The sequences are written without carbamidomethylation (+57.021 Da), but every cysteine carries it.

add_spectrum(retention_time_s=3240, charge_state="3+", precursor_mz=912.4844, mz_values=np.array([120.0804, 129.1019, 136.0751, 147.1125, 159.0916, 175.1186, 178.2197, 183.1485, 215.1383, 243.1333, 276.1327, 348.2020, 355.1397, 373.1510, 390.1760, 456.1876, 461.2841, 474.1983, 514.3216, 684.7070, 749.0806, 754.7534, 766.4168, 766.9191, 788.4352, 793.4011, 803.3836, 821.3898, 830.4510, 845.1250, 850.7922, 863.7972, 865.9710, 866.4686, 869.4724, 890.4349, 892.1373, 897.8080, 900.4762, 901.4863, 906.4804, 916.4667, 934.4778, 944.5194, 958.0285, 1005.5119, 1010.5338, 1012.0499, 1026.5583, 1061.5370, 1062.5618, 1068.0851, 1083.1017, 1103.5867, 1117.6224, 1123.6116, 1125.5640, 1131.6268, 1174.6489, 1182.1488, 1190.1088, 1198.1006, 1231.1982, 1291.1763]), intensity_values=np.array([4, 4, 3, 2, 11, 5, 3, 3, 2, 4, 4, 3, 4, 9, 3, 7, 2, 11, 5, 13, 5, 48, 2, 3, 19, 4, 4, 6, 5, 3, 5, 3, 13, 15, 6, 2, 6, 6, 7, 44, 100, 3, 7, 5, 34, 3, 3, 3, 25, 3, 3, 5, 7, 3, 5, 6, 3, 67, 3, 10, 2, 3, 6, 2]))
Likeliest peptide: EGWTPLHLAAQNNFENVARLLVSR
Reliability: 90%
Monoisotopic mass: 2734.4303 Da
Precursor error: +0.4 ppm
Bonds covered: 12 of 23
Neutral mass: 2734.431 Da
Identified fragments:
120.0804	immonium F
159.0916	immonium W
175.1186	y1
348.2020	internal-PLH
355.1397	b3-H2O
373.1510	b3
456.1876	b4-H2O
461.2841	internal-PLHL
474.1983	b4
514.3216	y9++
766.4168	y13++
766.9191	y13++ M+1
788.4352	y21+++
793.4011	a7
803.3836	b7-H2O
821.3898	b7
830.4510	y14++
865.9710	y15++
866.4686	y15++ M+1
869.4724	y23+++
901.4863	y16++
906.4804	prec-H2O+++
916.4667	b8-H2O
934.4778	b8
958.0285	y17++
1005.5119	b9
1026.5583	y18++
1083.1017	y19++
1131.6268	y20++
1182.1488	y21++

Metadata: Recorded for this sample: run type: standard. The technique used to fragment the peptides was HCD. No biological sample was used; the peptides were synthesised.